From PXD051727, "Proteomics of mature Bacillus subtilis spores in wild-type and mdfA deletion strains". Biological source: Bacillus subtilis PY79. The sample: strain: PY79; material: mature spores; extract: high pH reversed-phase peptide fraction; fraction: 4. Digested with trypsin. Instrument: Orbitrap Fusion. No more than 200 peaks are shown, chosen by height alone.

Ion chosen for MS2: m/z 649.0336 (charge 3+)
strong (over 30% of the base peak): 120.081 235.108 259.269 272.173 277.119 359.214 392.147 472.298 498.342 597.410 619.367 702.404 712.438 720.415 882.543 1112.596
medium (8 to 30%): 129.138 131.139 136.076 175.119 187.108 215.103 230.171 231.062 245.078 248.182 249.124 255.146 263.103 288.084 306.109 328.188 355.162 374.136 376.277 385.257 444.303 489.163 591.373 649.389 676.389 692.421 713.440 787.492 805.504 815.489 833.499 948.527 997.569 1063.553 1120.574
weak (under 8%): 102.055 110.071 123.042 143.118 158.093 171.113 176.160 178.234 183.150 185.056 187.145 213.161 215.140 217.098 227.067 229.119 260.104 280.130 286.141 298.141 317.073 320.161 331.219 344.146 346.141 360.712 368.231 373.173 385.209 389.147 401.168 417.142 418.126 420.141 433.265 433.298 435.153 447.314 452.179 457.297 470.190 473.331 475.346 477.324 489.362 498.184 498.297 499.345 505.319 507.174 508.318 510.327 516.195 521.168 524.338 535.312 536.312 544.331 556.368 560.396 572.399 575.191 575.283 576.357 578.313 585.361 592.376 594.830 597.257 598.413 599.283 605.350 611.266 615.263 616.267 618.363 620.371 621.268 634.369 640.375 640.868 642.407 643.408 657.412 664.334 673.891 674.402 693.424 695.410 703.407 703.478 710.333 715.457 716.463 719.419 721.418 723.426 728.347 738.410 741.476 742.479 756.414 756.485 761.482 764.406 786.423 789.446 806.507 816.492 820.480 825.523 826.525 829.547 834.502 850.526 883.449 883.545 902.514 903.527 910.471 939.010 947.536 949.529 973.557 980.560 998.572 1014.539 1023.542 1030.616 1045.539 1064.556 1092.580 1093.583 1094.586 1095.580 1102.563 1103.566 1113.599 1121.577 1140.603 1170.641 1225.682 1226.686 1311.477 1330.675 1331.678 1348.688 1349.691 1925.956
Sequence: (tmt)-Q(deam)LFTLN(deam)DGLDVLIPR
P(correct): 99%
Precursor mass error: +1.0 ppm | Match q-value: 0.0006 | Protein match: Gamma-glutamyl phosphate reductase (proA, Q6E234) | Residues the ladder does not order: none
What each peak is:
m/z 175.119: y1
m/z 272.173: y2
m/z 385.257: y3
m/z 498.342: y4
m/z 597.410: y5
m/z 712.438: y6
m/z 825.523: y7
m/z 882.543: y8
m/z 997.569: y9
m/z 1112.596: y10
m/z 1225.682: y11
m/z 359.214: b1
m/z 472.298: b2
m/z 619.367: b3
m/z 720.415: b4
m/z 833.499: b5
m/z 948.527: b6
m/z 1063.553: b7
m/z 1120.574: b8
m/z 1348.688: b10
m/z 158.093: y1-NH3
m/z 255.146: y2-NH3
m/z 368.231: y3-NH3
m/z 695.410: y6-NH3
m/z 433.265: y8-NH3²⁺
m/z 1095.580: y10-NH3
m/z 702.404: b4-H2O
m/z 815.489: b5-H2O
m/z 1045.539: b7-H2O
m/z 1102.563: b8-H2O
m/z 1330.675: b10-H2O
m/z 331.219: a1
m/z 444.303: a2
m/z 591.373: a3
m/z 692.421: a4
m/z 805.504: a5
m/z 1092.580: a8
m/z 143.118: internal-GL-CO
m/z 171.113: internal-GL
m/z 187.108: internal-DV-CO
m/z 187.145: internal-TL-CO
m/z 213.161: internal-VL
m/z 215.103: internal-DV
m/z 215.140: internal-TL
m/z 229.119: internal-LN(deam)
m/z 231.062: internal-N(deam)D
m/z 249.124: internal-FT
m/z 286.141: internal-DGL
m/z 288.084: internal-N(deam)DG
m/z 328.188: internal-LDV
m/z 344.146: internal-LN(deam)D
m/z 385.209: internal-GLDV
m/z 401.168: internal-LN(deam)DG
m/z 120.081: F immonium
m/z 230.171: tag ion
m/z 129.138: reporter
m/z 131.139: reporter
m/z 499.345: y4 M+1
m/z 592.376: a3 M+1
m/z 598.413: y5 M+1
m/z 620.371: b3 M+1
m/z 693.424: a4 M+1
m/z 703.407: b4-H2O M+1
m/z 713.440: y6 M+1
m/z 721.418: b4 M+1
m/z 806.507: a5 M+1
m/z 816.492: b5-H2O M+1
m/z 826.525: y7 M+1
m/z 834.502: b5 M+1
m/z 883.545: y8 M+1
m/z 949.529: b6 M+1
m/z 998.572: y9 M+1
m/z 1064.556: b7 M+1
m/z 1103.566: b8-H2O M+1
m/z 1113.599: y10 M+1
m/z 1121.577: b8 M+1
m/z 1226.686: y11 M+1
m/z 1331.678: b10-H2O M+1
m/z 1349.691: b10 M+1